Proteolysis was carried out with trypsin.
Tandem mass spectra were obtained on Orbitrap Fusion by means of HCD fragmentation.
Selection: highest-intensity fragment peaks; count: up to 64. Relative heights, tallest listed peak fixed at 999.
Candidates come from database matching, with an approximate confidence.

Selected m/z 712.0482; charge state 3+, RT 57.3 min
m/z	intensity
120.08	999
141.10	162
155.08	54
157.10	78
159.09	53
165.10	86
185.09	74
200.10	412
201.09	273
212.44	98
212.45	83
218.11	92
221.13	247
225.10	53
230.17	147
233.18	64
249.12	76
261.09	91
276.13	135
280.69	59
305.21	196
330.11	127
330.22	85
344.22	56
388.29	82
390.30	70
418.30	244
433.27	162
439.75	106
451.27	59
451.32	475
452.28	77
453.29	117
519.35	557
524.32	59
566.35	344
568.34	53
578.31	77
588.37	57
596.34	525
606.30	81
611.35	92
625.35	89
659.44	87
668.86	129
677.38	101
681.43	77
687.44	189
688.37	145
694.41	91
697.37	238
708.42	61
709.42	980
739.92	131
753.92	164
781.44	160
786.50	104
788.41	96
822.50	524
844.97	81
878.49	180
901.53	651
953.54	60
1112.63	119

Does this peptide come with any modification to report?
Yes. Modification(s): a TMTpro tag on the N-terminus and a TMTpro tag on K14.

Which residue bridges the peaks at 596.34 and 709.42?
Peak-to-peak difference 113.08; matches leucine or isoleucine (L/I), residue mass 113.08.

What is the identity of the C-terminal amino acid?
K = lysine.

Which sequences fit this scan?
(tmtpro)-GAYLLMESSPSQDK(tmtpro)
Assignment confidence: high
Lower-ranked matches: nothing close

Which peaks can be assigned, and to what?
- 451.32: y1 +K(tmtpro)
- 566.35: y2 +D
- 694.41: y3 +Q
- 781.44: y4 +S
- 878.49: y5 +P
- 439.75: y5^2+
- 433.27: b2 +(tmtpro)-GA
- 596.34: b3 +Y
- 709.42: b4 +L
- 822.50: b5 +L
- 953.54: b6 +M
- 677.38: y3-NH3
- 568.34: a3
- 681.43: a4
- 305.21: tag ion

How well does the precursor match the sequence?
The computed m/z is 712.0497; the error is therefore -2.1 ppm.

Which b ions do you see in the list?
b2, b3, b4, b5 and b6.